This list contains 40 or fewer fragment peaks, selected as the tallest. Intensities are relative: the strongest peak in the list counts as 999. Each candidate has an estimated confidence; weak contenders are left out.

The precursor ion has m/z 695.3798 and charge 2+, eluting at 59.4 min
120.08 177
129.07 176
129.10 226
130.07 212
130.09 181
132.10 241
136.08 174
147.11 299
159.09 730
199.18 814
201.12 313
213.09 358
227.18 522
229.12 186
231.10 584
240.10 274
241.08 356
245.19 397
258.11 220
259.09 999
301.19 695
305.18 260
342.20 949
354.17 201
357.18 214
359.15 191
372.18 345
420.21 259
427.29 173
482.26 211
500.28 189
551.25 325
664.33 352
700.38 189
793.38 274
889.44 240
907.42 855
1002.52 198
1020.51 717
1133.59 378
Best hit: LLDISASSTEQIL
Confidence: fairly high, 90%
Chemical formula: C60H104N14O23
Error: +3.7 ppm
Explained intensity: 23%
Taxon: Homo sapiens
Identified fragments: b3 (342.20), a2 (199.18), b2 (227.18), y2 (245.19), y1 (132.10), TEQ internal (359.15), b7 (700.38)

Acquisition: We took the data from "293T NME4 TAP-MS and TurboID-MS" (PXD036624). The sample comes from Homo sapiens. Sample details: strain: HEK293T; material: cells; treatment: bait: NME4. enzyme=trypsin. Acquisition: HCD on Q Exactive HF.